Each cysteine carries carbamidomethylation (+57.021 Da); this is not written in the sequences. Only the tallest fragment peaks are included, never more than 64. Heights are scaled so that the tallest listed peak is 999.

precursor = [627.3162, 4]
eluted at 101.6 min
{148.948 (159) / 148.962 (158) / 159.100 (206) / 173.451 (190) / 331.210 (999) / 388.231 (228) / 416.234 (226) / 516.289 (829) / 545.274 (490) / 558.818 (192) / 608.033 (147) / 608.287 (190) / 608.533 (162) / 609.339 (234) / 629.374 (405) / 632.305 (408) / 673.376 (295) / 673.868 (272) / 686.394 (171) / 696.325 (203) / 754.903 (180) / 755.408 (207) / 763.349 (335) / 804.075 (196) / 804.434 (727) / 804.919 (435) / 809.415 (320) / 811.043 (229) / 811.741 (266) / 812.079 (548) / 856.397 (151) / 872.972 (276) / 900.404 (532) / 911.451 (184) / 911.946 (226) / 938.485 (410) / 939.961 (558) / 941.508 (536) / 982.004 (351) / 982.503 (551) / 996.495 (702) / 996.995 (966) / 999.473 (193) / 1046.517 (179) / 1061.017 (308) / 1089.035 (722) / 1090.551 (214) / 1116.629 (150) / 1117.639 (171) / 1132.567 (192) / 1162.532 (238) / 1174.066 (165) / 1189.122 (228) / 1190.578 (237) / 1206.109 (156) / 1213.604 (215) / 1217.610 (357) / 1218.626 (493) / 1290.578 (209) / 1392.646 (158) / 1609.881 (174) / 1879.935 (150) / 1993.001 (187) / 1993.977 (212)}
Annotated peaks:
331.210  z3 +SLK
388.231  z4 +G
516.289  z5 +Q
629.374  z6 +I
686.394  z7 +G
1116.629  z11
558.818  z11^2+
609.339  z12^2+ +T
673.376  z13^2+ +Q
754.903  z14^2+ +Y
804.434  z15^2+ +V
872.972  z16^2+ +H
938.485  z17^2+ +M
982.004  z18^2+ +S
1046.517  z19^2+ +E
811.741  z22^3+ +IPM
416.234  c4
545.274  c5 +E
632.305  c6 +S
763.349  c7 +M
900.404  c8 +H
999.473  c9 +V
1162.532  c10 +Y
696.325  c12^2+ +QT
911.451  c16^2+
939.961  c17^2+ +G
996.495  c18^2+ +I
1089.035  c20^2+ +QG
1117.639  z11+H
755.408  z14^2+ isotope
812.079  z22^3+ isotope
911.946  c16^2+ isotope
982.503  z18^2+ isotope
996.995  c18^2+ isotope
Top hit: GIPMESMHVYQTVPHPGIQGSLK
How sure: 90%
Competing matches: none found
Theoretical neutral mass: 2505.2508 Da
Cleavages seen: 15 of 22
Protein: Uroporphyrinogen-III synthase (Uros, P51163)
Protein positions: 159-181
Organism: Mus musculus

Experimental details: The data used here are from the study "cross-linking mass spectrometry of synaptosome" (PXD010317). The origin of the sample is Mus musculus. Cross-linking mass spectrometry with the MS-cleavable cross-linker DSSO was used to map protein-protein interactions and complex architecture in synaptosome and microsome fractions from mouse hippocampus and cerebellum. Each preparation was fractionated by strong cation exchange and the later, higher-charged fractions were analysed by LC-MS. The sample: run type: fraction series; strain: C57BL/6; material: hippocampus; extract: synaptosome fraction; treatment: DSSO cross-linking; fraction: SCX fraction 17. The proteins had been digested by trypsin. The instrument was LTQ Orbitrap Elite, and the fragmentation method was ETD.